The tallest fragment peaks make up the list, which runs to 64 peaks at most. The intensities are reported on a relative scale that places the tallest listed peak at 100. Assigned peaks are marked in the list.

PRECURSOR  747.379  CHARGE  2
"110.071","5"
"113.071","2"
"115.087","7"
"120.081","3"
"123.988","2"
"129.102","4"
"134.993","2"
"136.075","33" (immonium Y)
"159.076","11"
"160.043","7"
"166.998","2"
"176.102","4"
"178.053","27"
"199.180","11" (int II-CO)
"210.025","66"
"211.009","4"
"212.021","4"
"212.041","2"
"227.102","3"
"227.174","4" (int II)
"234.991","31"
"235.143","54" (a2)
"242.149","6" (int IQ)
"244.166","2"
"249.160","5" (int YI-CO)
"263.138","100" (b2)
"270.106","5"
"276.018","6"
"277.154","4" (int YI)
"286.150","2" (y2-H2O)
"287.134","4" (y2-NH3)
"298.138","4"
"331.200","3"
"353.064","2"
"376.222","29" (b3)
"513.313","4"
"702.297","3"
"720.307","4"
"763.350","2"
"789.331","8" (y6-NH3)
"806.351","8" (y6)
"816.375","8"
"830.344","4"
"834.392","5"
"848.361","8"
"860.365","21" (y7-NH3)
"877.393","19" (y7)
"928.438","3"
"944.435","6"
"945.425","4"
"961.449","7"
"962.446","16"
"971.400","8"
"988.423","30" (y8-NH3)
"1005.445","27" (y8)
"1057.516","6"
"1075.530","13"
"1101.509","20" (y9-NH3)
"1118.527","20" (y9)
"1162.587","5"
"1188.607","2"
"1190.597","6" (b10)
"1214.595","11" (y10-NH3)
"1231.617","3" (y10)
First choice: VYIIQAC[+57.0215]RGEQ[+0.9840]R
Confidence: 55%
Not ruled out: VYIIQAC[+57.0215]RGEQR[+0.9840], probability 45%
Positional isomers that this scan does not fully resolve.
Protein: Caspase-14 (CASP14, P31944)

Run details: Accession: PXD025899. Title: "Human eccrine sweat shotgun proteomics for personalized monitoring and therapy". The analysed material came from Homo sapiens. Recorded for this sample: material: eccrine sweat; clinical group: healthy. Digest: trypsin. Instrument for these spectra: Q Exactive Plus. Processing: isotope clusters collapsed and converted to charge 1; other peaks left as measured.